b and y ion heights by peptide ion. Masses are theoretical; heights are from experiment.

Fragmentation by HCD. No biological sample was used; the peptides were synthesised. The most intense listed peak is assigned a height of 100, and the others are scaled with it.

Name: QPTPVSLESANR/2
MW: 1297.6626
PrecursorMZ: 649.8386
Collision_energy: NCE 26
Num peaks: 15
175.119 4 y(1)
226.119 5 b(2)
289.162 4 y(2)
327.166 7 b(3)
360.199 4 y(3)
447.231 21 y(4)
486.759 58 y(9)^2+
537.283 22 y(10)^2+
576.274 33 y(5)
585.809 4 y(11)^2+
689.358 24 y(6)
776.390 100 y(7)
875.458 9 y(8)
972.511 33 y(9)
1073.559 15 y(10)

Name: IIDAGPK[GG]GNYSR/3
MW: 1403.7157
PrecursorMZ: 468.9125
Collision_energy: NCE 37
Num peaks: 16
175.119 11 y(1)
227.175 6 b(2)
262.151 9 y(2)
342.202 4 b(3)
419.712 3 y(6)^2+
425.214 12 y(3)
468.238 79 y(7)^2+
496.749 22 y(8)^2+
532.268 4 y(9)^2+
539.257 12 y(4)
596.279 100 y(5)
838.417 28 y(6)
935.469 19 y(7)
992.491 20 y(8)
1063.528 6 y(9)
1178.555 5 y(10)

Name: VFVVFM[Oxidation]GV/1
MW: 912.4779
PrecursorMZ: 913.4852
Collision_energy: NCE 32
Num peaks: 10
247.144 90 b(2)
322.143 38 y(3)
346.213 100 b(3)
445.281 19 b(4)
469.212 34 y(4)
568.280 6 y(5)
592.349 6 b(5)
667.348 2 y(6)
739.385 3 b(6)
796.406 1 b(7)

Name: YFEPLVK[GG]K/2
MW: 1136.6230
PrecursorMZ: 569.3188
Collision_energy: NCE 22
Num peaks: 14
147.113 2 y(1)
311.139 49 b(2)
349.732 6 y(5)^2+
389.251 6 y(2)
414.253 7 y(6)^2+
440.182 37 b(3)
487.787 4 y(7)^2+
488.319 4 y(3)
601.403 2 y(4)
698.456 100 y(5)
749.387 2 b(6)
827.499 46 y(6)
974.567 6 y(7)
991.525 3 b(7)

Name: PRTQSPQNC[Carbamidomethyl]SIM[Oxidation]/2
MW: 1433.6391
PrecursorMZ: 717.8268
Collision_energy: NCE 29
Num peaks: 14
166.053 100 y(1)
279.137 37 y(2)
366.169 22 y(3)
483.267 11 b(4)
526.200 23 y(4)
570.299 82 b(5)
578.762 44 b(10)^2+
635.304 25 b(11)^2+
795.411 34 b(7)
865.354 55 y(7)
909.454 39 b(8)
1069.484 14 b(9)
1156.516 35 b(10)
1269.600 64 b(11)

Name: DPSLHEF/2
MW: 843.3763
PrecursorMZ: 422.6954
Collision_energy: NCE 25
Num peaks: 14
166.086 100 y(1)
213.087 22 b(2)
295.129 4 y(2)
300.119 6 b(3)
316.656 5 y(5)^2+
340.156 6 b(6)^2+
365.182 81 y(6)^2+
413.203 2 b(4)
432.188 20 y(3)
545.272 9 y(4)
550.262 4 b(5)
632.304 54 y(5)
679.305 4 b(6)
729.357 6 y(6)

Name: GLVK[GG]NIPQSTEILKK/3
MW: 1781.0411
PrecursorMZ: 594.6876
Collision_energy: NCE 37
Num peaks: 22
147.113 31 y(1)
171.113 43 b(2)
270.181 10 b(3)
275.208 42 y(2)
366.237 3 y(6)^2+
388.292 26 y(3)
501.376 24 y(4)
512.319 19 b(4)
522.308 49 y(9)^2+
626.362 21 b(5)
630.419 17 y(5)
731.466 27 y(6)
739.446 29 b(6)
756.941 3 y(12)^2+
818.498 74 y(7)
836.499 2 b(7)
946.557 26 y(8)
964.557 2 b(8)
1043.609 100 y(9)
1156.694 7 y(10)
1270.737 5 y(11)
1281.680 3 b(11)

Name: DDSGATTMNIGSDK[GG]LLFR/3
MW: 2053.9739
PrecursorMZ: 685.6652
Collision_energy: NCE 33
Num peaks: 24
175.119 11 y(1)
231.061 34 b(2)
318.093 4 b(3)
322.187 17 y(2)
375.115 4 b(4)
435.271 15 y(3)
446.152 6 b(5)
525.291 3 y(8)^2+
547.199 2 b(6)
548.355 13 y(4)
581.833 5 y(9)^2+
638.854 4 y(10)^2+
704.374 5 y(11)^2+
754.898 2 y(12)^2+
790.493 14 y(5)
805.422 4 y(13)^2+
869.451 2 y(15)^2+
905.520 8 y(6)
992.552 18 y(7)
1049.574 100 y(8)
1162.658 20 y(9)
1276.701 26 y(10)
1407.741 7 y(11)
1508.789 3 y(12)

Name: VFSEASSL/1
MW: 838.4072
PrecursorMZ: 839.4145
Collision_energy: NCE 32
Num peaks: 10
132.102 5 y(1)
247.144 100 b(2)
306.166 20 y(3)
334.176 67 b(3)
377.203 9 y(4)
463.219 31 b(4)
534.256 30 b(5)
593.278 13 y(6)
621.288 12 b(6)
708.320 5 b(7)

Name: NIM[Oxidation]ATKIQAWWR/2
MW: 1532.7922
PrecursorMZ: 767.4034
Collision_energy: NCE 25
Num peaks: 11
175.119 29 y(1)
228.134 29 b(2)
375.170 29 b(3)
446.207 29 b(4)
653.840 100 y(10)^2+
746.373 71 y(5)
859.457 57 y(6)
987.552 43 y(7)
1088.600 43 y(8)
1159.637 57 y(9)
1306.672 29 y(10)

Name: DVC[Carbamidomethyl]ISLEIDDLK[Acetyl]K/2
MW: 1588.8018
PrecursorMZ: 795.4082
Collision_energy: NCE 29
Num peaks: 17
147.113 10 y(1)
215.103 9 b(2)
317.218 19 y(2)
375.133 69 b(3)
430.302 3 y(3)
488.217 9 b(4)
545.329 10 y(4)
575.249 3 b(5)
660.356 19 y(5)
688.361 4 y(11)^2+
773.440 21 y(6)
817.376 2 b(7)
902.483 34 y(7)
1015.567 28 y(8)
1102.599 100 y(9)
1215.683 24 y(10)
1375.714 11 y(11)